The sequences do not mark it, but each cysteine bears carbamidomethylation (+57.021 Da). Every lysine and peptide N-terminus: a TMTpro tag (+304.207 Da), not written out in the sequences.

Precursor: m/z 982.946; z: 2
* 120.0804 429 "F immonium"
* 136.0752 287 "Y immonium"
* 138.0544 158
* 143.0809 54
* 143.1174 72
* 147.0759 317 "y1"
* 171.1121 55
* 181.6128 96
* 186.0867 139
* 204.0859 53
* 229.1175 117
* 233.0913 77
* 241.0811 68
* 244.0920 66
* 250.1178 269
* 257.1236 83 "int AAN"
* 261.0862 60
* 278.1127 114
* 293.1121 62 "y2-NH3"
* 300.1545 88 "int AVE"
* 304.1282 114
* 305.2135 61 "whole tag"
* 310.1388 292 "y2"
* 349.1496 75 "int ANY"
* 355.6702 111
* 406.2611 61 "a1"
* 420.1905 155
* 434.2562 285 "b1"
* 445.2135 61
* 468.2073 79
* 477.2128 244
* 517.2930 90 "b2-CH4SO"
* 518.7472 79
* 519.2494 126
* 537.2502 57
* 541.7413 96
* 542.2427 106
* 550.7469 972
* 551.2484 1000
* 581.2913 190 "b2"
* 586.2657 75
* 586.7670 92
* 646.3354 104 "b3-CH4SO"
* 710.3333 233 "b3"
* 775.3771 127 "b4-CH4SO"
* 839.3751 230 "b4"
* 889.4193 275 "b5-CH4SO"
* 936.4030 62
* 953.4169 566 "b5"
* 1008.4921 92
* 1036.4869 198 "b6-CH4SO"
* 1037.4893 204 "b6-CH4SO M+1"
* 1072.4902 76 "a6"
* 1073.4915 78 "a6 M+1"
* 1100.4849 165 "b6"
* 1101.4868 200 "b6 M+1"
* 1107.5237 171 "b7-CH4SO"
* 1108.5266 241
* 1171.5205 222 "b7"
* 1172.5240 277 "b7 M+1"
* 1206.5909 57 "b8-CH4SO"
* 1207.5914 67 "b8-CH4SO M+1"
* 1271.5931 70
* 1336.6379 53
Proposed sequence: EM(+15.99)EENFAVEAANYQ (prob. 0.99)
PTMs: oxidation on M2 | Molecular formula: C78[13C]7H126N18[15N]2O31S | Monoisotopic mass: 1963.8794 Da | Matched intensity: 51% | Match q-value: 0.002 | Source protein: Vimentin (VIM, P08670) | Location: 346-359 | Organism: Homo sapiens | Observed mass: 1963.877 Da | Cleavage: one end was not made by the enzyme

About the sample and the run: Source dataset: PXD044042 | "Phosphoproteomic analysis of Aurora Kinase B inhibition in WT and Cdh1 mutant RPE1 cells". Sample from Homo sapiens. Conditions of this sample: strain: RPE1; material: cells; tmt mix: wild type and Cdh1 mutant, barasertib and untreated. Digest: trypsin. MS/MS on Orbitrap Eclipse, fragmentation by HCD.